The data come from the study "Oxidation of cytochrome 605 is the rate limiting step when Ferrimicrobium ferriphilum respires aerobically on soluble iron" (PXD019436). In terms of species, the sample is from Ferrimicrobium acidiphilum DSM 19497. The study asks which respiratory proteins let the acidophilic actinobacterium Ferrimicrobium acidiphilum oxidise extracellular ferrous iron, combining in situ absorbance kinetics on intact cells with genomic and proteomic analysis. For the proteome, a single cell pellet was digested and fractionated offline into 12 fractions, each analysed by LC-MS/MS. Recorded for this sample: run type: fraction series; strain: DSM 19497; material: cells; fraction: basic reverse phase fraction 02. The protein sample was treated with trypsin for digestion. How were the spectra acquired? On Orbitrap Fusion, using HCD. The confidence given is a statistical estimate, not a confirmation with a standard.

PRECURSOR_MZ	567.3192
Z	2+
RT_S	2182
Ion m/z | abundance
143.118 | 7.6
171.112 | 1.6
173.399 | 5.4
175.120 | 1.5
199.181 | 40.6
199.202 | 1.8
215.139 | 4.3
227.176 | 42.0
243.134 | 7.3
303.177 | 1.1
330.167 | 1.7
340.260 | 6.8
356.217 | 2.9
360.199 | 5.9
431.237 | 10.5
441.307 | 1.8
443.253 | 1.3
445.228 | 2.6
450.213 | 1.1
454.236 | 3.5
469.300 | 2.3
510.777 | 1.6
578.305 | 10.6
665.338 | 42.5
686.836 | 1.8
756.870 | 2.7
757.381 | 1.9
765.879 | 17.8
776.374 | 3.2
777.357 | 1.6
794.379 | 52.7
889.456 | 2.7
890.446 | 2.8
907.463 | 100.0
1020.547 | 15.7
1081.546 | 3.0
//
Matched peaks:
ion	m/z
y1	175.120
y2	303.177
y3	360.199
y4	431.237
y5	578.305
y6	665.338
y7	794.379
y8	907.463
y8++	454.236
y9	1020.547
y9++	510.777
b2	227.176
b3	340.260
b4	469.300
y7-H2O	776.374
y7-NH3	777.357
y8-H2O	889.456
y8-H2O++	445.228
a2	199.181
a4	441.307
int(LE-CO)	215.139
int(LE)	243.134
int(LES)	330.167
int(LLE)	356.217
int(LLES)	443.253
Matches:
1. ILLESFAGQR (prob. 99%)
PTMs: none; Calculated mass: 1132.6241 Da; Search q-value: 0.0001; Species: Ferrimicrobium acidiphilum; Stretches of unproven order: none